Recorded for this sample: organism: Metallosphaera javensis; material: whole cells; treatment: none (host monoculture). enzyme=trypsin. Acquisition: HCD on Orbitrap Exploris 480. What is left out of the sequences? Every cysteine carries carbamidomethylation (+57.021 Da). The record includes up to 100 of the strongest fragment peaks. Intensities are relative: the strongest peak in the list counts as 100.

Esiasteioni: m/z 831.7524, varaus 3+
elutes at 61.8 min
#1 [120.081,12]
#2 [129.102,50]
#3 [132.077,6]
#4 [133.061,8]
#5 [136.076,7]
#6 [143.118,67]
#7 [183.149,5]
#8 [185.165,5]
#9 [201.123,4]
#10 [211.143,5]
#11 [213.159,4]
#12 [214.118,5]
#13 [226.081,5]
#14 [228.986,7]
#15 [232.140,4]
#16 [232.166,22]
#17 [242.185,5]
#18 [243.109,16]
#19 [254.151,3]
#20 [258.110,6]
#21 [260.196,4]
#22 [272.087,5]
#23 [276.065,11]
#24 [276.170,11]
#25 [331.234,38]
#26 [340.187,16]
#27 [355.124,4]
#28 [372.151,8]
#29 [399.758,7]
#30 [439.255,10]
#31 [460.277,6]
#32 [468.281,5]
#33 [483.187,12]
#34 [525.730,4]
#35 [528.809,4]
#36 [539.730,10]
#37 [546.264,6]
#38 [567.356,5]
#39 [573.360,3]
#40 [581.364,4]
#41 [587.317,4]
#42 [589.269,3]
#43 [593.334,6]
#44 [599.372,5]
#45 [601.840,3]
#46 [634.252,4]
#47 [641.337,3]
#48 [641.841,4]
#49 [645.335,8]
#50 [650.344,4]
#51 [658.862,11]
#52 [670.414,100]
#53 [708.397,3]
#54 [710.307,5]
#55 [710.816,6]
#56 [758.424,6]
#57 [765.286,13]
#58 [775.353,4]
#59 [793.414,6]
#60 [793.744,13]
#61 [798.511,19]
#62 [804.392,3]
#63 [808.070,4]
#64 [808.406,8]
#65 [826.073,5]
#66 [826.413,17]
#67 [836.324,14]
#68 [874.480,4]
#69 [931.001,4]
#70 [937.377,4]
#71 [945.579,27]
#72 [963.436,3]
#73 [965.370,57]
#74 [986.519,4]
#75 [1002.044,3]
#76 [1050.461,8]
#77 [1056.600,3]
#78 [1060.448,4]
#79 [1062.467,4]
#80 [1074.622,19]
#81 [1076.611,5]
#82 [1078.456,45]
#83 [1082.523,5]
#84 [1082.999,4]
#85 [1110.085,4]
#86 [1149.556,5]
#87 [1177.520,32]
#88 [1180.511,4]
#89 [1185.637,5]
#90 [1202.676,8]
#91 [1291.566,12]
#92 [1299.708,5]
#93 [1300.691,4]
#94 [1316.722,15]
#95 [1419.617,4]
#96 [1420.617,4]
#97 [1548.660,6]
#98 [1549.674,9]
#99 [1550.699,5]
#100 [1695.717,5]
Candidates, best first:
* DCSEK(me)MAELVNQEFKPLEVK(me)A (0.65)
* DCSE(me)KMAELVNQEFKPLEVK(me)A (0.20)
Neutral mass: 2492.235 Da
Annotated peaks (first sequence): immonium F 120.08 | int(PL-CO) 183.15 | int(LV-CO) 185.17 | int(PL) 211.14 | int(LV) 213.16 | int(VN) 214.12 | y2 232.17 | int(VK(me)) 242.19 | int(NQ) 243.11 | int(QE) 258.11 | b2 276.07 | int(FK) 276.17 | y3 331.23 | int(PLE) 340.19 | int(NQE) 372.15 | y7^2+ 399.76 | int(PLEV) 439.26 | y4 460.28 | int(KPLE) 468.28 | b8^2+ 483.19 | y9-H2O^2+ 528.81 | b9^2+ 539.73 | y5 573.36 | int(PLEVK(me)) 581.36 | b10^2+ 589.27 | y10-NH3^2+ 593.33 | y10^2+ 601.84 | b5 634.25 | y11-NH3^2+ 650.34 | y11^2+ 658.86 | y6 670.41 | y12^2+ 708.40 | b12^2+ 710.31 | b6 765.29 | y7 798.51 | precursor-NH3^3+ 826.07 | b7 836.32 | a8 937.38 | y8 945.58 | b8 965.37 | a9 1050.46 | y9-H2O 1056.60 | b9-H2O 1060.45 | y9 1074.62 | b9 1078.46 | b10 1177.52 | y10-NH3 1185.64 | y10 1202.68 | b11 1291.57 | y11-NH3 1299.71 | y11 1316.72 | b12 1419.62 | b12 iso1 1420.62 | b13 1548.66 | b13 iso1 1549.67 | b14 1695.72